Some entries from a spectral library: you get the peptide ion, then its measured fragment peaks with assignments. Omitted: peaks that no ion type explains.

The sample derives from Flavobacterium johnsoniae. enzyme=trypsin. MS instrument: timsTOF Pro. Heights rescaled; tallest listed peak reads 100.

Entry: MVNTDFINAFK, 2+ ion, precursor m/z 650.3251
294.178	7	y2
313.113	11	int. NTD-H2O
331.127	15	int. NTD
345.155	7	b3
446.210	10	b4
462.229	6	y4-NH3
479.270	10	y4
526.750	11	y9-NH3++
535.271	9	y9++
576.287	12	y10-NH3++
592.344	28	y5
739.407	37	y6
854.442	39	y7
955.485	27	y8
1052.489	7	y9-NH3
1069.531	100	y9
1168.585	7	y10
Estimated confidence: 99%

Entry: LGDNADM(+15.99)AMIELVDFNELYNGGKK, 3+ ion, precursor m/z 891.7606
268.127	5	b3-H2O
286.143	4	b3
389.243	5	y4
443.221	5	a5
454.197	11	b5-NH3
471.220	15	b5
503.292	14	y5
585.304	6	y10++
666.355	4	y6
779.444	9	y7
869.947	4	y15++
885.744	5	parent-H2O+++
918.320	4	b9-NH3
935.468	16	y16++
970.990	4	y17++
1177.487	10	b11
2560.163	21	y23
2673.243	100	parent
Estimated confidence: 95%

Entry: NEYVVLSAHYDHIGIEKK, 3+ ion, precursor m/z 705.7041
216.098	5	a2
226.084	11	b2-H2O
244.090	13	b2
275.206	7	y2
390.125	8	b3-NH3
392.182	10	int. EYV
404.247	5	y3
407.156	48	b3
506.220	18	b4
620.326	7	y10++
824.495	11	y7
927.491	11	y16-H2O++
936.505	79	y16++
1397.722	52	y12
1510.810	30	y13
1591.872	17	y14-H2O
1609.870	96	y14
1708.943	84	y15
2001.063	30	y17
2115.092	100	parent
Estimated confidence: 99%

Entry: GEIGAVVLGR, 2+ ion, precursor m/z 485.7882
242.149	3	int. IGA
328.197	5	y3-NH3
345.223	5	y3
357.176	5	b4
400.216	5	a5
426.284	3	y4-H2O
428.217	10	b5
444.290	22	y4
476.784	6	parent-H2O++
543.363	34	y5
614.399	44	y6
671.419	100	y7
784.494	13	y8
Estimated confidence: 99%